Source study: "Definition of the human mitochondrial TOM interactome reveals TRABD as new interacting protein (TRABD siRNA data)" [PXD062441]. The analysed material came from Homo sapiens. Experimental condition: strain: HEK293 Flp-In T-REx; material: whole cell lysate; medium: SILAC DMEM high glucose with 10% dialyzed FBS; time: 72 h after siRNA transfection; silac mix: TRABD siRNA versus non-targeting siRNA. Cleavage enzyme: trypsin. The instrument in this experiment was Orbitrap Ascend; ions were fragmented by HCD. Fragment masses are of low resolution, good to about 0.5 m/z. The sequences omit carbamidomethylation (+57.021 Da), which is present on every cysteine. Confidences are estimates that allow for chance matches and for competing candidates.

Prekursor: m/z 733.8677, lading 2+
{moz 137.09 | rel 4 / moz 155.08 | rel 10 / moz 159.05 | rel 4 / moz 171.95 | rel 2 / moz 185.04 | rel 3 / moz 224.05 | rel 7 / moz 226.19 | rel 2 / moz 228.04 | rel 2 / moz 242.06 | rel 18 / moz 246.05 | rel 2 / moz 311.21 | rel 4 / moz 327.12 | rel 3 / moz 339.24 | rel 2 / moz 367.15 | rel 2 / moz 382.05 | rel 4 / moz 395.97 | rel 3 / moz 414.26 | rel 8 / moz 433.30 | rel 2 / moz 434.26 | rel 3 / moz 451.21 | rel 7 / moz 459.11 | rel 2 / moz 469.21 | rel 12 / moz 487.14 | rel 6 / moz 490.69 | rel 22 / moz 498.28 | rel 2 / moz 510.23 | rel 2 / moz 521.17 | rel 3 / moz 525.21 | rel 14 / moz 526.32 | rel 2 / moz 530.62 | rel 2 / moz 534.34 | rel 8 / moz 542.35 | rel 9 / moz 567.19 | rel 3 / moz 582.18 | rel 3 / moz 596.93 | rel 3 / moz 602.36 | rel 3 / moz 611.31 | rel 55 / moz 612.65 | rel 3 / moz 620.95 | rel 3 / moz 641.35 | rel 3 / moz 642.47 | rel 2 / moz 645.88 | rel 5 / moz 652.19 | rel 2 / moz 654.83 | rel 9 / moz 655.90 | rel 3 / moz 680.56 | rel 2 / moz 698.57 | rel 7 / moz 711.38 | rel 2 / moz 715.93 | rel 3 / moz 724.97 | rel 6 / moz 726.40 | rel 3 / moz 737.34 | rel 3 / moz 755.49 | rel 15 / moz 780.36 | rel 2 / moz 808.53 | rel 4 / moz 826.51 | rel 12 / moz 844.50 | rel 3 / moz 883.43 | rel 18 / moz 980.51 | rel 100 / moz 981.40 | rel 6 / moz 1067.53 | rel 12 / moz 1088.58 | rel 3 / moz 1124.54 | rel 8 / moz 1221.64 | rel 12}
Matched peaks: y1 +K[Label:13C(6)15N(2)] at 155.08, y2 +A at 226.19, y3 +T at 327.12, y4 +S at 414.26, y5 +Q at 542.35, y8 +GGV at 755.49, y9 +A at 826.51, y10 +G at 883.43, y11 +P at 980.51, y11²⁺ at 490.69, y12 +S at 1067.53, y12²⁺ at 534.34, y13 +G at 1124.54, y14 +P at 1221.64, y14²⁺ at 611.31, y15²⁺ +S at 654.83, b2 +TG at 159.05, b3 +S at 246.05, b6 +PGS at 487.14, y1-H2O at 137.09, y8-H2O at 737.34, b3-H2O at 228.04, b6-H2O at 469.21, y5-NH3 or y12-H2O²⁺ at 525.21, precursor-H2O²⁺ at 724.97, y11 isotope at 981.40
Peptide candidates:
#1 TGSPGSPGAGGVQSTAK[Label:13C(6)15N(2)] 99%
Mods: a heavy SILAC label on K17
Calculated monoisotopic mass: 1465.7252 Da
Mass error: -3.0 ppm
Backbone bonds with an ion: 13 of 16
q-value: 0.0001
Protein's organism: Homo sapiens